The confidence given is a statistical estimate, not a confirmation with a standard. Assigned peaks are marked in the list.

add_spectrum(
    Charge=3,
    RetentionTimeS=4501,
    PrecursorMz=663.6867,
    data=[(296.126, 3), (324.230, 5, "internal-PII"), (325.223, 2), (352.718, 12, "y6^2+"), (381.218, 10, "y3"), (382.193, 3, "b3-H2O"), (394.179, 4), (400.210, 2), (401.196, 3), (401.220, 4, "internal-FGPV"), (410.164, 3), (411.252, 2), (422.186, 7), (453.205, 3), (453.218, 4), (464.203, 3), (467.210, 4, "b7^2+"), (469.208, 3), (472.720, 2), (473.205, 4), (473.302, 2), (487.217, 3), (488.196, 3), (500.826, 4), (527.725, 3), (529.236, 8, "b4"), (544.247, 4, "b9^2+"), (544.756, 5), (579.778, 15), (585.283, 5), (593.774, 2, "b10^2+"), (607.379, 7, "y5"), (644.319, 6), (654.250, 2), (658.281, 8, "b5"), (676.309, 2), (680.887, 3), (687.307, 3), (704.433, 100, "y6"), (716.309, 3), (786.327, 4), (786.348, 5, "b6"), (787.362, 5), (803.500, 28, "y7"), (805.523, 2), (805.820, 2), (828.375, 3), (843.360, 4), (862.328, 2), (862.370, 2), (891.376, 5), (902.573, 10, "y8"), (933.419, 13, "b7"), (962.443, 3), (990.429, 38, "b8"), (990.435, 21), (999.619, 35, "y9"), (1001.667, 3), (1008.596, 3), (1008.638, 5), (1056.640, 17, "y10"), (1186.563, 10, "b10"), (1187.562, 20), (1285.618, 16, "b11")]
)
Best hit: VYHEEQFGPVVPIISFK (0.99)
Modifications: none | Mass error: -1.2 ppm | Intensity explained: 65% | Cleavages seen: 10 of 16 | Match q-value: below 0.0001 | Neutral mass: 1988.038 Da | Order not shown by the fragments: V1-E4, S15-K17

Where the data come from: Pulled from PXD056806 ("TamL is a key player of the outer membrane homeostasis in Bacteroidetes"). The sample was taken from Flavobacterium johnsoniae. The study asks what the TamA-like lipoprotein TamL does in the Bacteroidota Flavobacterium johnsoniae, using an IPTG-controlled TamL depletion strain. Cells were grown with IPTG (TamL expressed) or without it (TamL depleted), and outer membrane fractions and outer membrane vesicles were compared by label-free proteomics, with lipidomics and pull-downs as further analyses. Sample details: medium: CYE medium. The protease used was trypsin. Spectrometer: timsTOF Pro.